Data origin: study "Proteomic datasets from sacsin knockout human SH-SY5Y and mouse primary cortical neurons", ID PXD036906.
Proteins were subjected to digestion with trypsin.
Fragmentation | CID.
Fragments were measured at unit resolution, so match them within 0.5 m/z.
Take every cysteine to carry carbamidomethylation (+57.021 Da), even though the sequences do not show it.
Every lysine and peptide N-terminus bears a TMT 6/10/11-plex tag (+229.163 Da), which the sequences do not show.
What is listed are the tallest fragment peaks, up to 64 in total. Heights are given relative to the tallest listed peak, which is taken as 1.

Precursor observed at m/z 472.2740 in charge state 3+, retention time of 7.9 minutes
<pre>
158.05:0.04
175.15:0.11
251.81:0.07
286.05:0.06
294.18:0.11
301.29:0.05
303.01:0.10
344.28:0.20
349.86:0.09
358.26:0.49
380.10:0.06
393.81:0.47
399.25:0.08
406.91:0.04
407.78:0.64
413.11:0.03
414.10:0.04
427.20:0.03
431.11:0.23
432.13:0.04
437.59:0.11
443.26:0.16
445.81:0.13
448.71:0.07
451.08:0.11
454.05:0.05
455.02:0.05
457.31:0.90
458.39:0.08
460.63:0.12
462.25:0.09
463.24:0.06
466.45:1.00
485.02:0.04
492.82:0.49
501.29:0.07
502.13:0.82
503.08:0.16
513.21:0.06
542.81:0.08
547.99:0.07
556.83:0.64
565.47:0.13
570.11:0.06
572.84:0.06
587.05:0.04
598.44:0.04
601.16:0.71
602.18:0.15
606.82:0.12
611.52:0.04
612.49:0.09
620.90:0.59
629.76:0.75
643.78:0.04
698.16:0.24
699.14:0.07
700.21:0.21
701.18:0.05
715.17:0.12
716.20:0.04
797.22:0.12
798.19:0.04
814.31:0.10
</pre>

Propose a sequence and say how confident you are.
RGSGQVVAQQR
Match probability: 99%
Close rivals: none close

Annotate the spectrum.
y1-NH3+ = 158.05 | y1+ = 175.15 | y2-NH3+ = 286.05 | b4++ = 294.18 | y5++ = 301.29 | y2+ = 303.01 | b5++ or a1+ = 358.26 | b6++ = 407.78 | y3-H2O+ = 413.11 | y3-NH3+ = 414.10 | y3+ = 431.11 | y3+ 13C = 432.13 | b2+ or y8++ = 443.26 | b7++ = 457.31 | prec-H2O+++ = 466.45 | b8++ = 492.82 | y4+ = 502.13 | y4+ 13C = 503.08 | b3-NH3+ = 513.21 | b9++ = 556.83 | y5+ = 601.16 | y5+ 13C = 602.18 | b10++ = 620.90 | y6+ = 700.21 | y6+ 13C = 701.18 | b5+ = 715.17 | b5+ 13C = 716.20 | b6+ = 814.31